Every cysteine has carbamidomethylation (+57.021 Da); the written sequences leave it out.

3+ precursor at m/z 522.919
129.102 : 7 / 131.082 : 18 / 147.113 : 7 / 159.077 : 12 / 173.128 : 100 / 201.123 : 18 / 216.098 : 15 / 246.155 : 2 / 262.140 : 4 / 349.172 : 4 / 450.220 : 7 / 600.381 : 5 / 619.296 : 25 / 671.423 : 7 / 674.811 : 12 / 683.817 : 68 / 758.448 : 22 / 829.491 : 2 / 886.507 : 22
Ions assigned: {"y1": 147.113, "y2": 262.140, "y3": 349.172, "y4": 450.220, "y11++": 619.296, "y12++": 683.817, "b2": 201.123, "y1-H2O": 129.102, "y12-H2O++": 674.811, "a2": 173.128}
Likeliest peptide: SLESGRCDVLTSDK (fairly confident)
Formula: C62H107N19O26S; Monoisotopic mass: 1565.7355 Da; Matched intensity: 71%; Bond coverage: 6 of 13; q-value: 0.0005; Source protein: Amino-acid ABC transporter-binding protein YhdW (yhdW, Q88NB5); Protein's organism: Pseudomonas putida; Measured neutral mass: 1565.735 Da; Residues the ladder does not order: S1-L2, S4-L10
Probably mixed in: SAGASAQLIAR (2+), giving b2 159.077, b3 216.098, y2 246.155, y5 600.381, y6 671.423, y7 758.448, y8 829.491, y9 886.507

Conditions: The sample was sourced from Pseudomonas putida KT2440. The sample: strain: PaW85 (KT2440 isogenic); material: whole cells; genotype: wild type; medium: M9 glucose + casamino acids; time: mid-log phase. Proteolytic enzyme: trypsin. The instrument used was LTQ Orbitrap XL.